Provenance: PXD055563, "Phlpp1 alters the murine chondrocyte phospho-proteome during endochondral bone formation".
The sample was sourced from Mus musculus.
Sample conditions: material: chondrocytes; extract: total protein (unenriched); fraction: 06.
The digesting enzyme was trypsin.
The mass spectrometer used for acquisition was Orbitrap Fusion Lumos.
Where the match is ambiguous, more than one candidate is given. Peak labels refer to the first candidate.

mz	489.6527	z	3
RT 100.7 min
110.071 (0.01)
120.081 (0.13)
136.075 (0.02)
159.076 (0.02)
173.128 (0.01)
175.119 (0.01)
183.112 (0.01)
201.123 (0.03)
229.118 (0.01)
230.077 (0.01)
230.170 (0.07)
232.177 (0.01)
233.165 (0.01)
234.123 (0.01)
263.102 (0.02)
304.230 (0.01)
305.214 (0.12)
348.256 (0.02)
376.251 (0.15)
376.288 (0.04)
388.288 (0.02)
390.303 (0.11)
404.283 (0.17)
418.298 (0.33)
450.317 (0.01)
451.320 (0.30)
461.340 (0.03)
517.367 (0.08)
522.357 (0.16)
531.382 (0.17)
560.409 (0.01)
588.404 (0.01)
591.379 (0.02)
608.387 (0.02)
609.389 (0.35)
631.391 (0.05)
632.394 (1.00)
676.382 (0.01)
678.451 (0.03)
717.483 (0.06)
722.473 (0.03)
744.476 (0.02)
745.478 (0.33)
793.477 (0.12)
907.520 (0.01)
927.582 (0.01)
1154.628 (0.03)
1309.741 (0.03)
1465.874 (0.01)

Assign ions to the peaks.
y1 +K(tmtpro)	451.320
y2 +A	522.357
y3 +S	609.389
y4 +I	722.473
b1 +(tmtpro)-V	404.283
b2 +I	517.367
b3 +D	632.394
b4 +I	745.478
y3-18	591.379
b6-18	927.582
a1	376.288
a4	717.483
int. SA	159.076
int. IS-28	173.128
int. IS-18	183.112
int. IS	201.123
int. ID	229.118
cleaved tag	305.214

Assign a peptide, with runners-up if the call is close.
(tmtpro)-VIDIISAK(tmtpro)
Estimated confidence: 99%

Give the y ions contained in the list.
y1, y2, y3 and y4.